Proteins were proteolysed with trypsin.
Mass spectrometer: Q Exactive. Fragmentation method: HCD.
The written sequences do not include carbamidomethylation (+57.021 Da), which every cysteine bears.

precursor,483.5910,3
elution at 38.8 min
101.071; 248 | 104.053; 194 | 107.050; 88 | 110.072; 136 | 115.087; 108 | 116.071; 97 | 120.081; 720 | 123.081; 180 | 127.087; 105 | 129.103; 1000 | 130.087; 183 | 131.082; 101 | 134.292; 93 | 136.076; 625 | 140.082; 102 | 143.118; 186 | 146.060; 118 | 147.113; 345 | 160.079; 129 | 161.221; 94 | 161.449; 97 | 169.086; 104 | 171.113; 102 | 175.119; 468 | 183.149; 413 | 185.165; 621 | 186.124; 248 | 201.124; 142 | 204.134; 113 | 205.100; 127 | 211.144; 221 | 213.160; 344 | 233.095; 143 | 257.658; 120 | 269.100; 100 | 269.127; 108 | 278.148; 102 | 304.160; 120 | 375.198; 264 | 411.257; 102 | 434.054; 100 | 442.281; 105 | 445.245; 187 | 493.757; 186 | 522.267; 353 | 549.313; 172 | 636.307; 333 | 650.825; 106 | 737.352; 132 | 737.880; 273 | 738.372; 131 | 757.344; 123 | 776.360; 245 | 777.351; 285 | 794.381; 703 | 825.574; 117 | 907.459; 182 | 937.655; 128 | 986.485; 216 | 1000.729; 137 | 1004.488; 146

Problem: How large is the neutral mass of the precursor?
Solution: 1447.751 Da; that is (m/z − 1.00728) times 3.

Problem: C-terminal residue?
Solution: Arginine, R.

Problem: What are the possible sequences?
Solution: IVMTPIGTNFAER
Probability correct: 99%

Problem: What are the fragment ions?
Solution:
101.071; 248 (n/a) | 104.053; 194 (immonium M) | 107.050; 88 (n/a) | 110.072; 136 (n/a) | 115.087; 108 (n/a) | 116.071; 97 (n/a) | 120.081; 720 (immonium F) | 123.081; 180 (n/a) | 127.087; 105 (n/a) | 129.103; 1000 (n/a) | 130.087; 183 (n/a) | 131.082; 101 (n/a) | 134.292; 93 (n/a) | 136.076; 625 (n/a) | 140.082; 102 (n/a) | 143.118; 186 (internal IG-CO) | 146.060; 118 (n/a) | 147.113; 345 (n/a) | 160.079; 129 (n/a) | 161.221; 94 (n/a) | 161.449; 97 (n/a) | 169.086; 104 (n/a) | 171.113; 102 (internal IG) | 175.119; 468 (y1) | 183.149; 413 (internal PI-CO) | 185.165; 621 (a2) | 186.124; 248 (n/a) | 201.124; 142 (n/a) | 204.134; 113 (n/a) | 205.100; 127 (internal MT-CO) | 211.144; 221 (internal PI) | 213.160; 344 (b2) | 233.095; 143 (internal MT) | 257.658; 120 (n/a) | 269.100; 100 (n/a) | 269.127; 108 (n/a) | 278.148; 102 (n/a) | 304.160; 120 (y2) | 375.198; 264 (y3) | 411.257; 102 (n/a) | 434.054; 100 (n/a) | 442.281; 105 (n/a) | 445.245; 187 (b4) | 493.757; 186 (y9-H2O²⁺) | 522.267; 353 (y4) | 549.313; 172 (n/a) | 636.307; 333 (y5) | 650.825; 106 (n/a) | 737.352; 132 (y6) | 737.880; 273 (n/a) | 738.372; 131 (n/a) | 757.344; 123 (n/a) | 776.360; 245 (y7-H2O) | 777.351; 285 (y7-NH3) | 794.381; 703 (y7) | 825.574; 117 (n/a) | 907.459; 182 (y8) | 937.655; 128 (n/a) | 986.485; 216 (n/a) | 1000.729; 137 (n/a) | 1004.488; 146 (n/a)

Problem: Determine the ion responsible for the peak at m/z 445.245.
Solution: mz=445.245; ion=b4; description=the first 4 residues (IVMT), charge 1+

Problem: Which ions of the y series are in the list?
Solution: y1, y2, y3, y4, y5, y6, y7 and y8.